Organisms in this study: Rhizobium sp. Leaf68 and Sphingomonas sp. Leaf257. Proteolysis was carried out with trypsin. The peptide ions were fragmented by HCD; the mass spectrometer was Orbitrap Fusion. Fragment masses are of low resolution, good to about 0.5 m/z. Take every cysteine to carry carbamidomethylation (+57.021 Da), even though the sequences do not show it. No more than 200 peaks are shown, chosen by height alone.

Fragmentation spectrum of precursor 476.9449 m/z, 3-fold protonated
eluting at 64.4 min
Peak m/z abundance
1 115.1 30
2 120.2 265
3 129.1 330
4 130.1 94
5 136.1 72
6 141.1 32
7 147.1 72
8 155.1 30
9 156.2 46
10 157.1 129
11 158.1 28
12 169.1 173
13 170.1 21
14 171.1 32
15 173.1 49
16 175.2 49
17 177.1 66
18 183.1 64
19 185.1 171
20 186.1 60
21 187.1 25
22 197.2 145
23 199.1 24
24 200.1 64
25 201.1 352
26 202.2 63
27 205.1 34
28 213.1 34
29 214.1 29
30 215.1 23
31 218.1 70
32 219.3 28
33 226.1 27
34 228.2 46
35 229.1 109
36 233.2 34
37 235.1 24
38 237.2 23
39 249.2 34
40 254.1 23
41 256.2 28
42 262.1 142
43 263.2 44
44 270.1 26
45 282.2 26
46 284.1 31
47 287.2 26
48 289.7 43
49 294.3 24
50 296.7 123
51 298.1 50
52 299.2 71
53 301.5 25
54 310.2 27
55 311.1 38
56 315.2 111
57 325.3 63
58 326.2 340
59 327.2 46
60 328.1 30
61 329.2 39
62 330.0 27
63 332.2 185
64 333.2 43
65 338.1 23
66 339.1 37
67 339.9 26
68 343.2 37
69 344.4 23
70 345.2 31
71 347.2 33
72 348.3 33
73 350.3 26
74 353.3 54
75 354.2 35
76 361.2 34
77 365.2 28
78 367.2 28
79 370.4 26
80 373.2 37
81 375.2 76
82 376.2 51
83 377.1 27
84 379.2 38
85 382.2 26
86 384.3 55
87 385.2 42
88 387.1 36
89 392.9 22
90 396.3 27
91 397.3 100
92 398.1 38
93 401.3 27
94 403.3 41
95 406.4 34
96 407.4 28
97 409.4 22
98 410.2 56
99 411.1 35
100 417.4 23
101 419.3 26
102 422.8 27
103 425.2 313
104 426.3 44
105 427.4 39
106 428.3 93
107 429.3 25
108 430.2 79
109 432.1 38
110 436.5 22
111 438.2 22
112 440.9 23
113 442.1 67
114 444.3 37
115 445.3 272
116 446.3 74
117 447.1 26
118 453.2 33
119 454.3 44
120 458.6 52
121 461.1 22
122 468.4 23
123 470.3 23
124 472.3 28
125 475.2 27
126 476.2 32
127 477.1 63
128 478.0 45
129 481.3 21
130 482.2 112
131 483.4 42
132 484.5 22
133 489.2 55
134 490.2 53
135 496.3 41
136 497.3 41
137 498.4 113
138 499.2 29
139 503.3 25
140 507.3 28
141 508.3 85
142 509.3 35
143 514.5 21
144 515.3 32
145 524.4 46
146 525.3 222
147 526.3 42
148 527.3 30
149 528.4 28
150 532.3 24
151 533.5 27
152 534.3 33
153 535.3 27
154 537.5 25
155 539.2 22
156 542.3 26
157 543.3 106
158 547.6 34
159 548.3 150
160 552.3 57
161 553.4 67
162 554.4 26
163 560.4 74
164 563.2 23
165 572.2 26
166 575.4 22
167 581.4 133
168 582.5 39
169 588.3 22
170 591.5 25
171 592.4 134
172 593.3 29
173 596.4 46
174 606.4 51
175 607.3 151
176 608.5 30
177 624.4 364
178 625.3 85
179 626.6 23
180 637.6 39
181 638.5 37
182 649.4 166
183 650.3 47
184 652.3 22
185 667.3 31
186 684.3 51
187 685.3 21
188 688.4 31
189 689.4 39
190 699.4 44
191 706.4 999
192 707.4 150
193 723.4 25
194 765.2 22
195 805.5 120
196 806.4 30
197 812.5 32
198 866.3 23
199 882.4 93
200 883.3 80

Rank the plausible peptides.
AKPVEVVGGFLNAK, probability 99%

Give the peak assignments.
y7 706.4
b6 624.4
y2-NH3 201.1
y1-H2O 129.1
y4 445.3
immonium F 120.2
b5 525.3
y3 332.2
y6 649.4
b6-NH3 607.3
y7 isotope 707.4
y5 592.4
y5 2+ 296.7
y8 805.5
y3-NH3 315.2
y4-NH3 428.3
b6 isotope 625.3
b5-NH3 or y10-H2O 2+ 508.3
y4 isotope 446.3
y2 218.1
y6 isotope 650.3
b5 isotope 526.3
y8 isotope 806.4
b6-NH3 isotope 608.5
y5 isotope 593.3
b4 396.3
y4-NH3 isotope 429.3

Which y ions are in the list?
y2, y3, y4, y5, y6, y7 and y8.

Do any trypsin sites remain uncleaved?
Zero.

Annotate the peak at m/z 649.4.
The ion observed at m/z 649.4 is y6. It represents the last 6 residues (GFLNAK), charge 1+.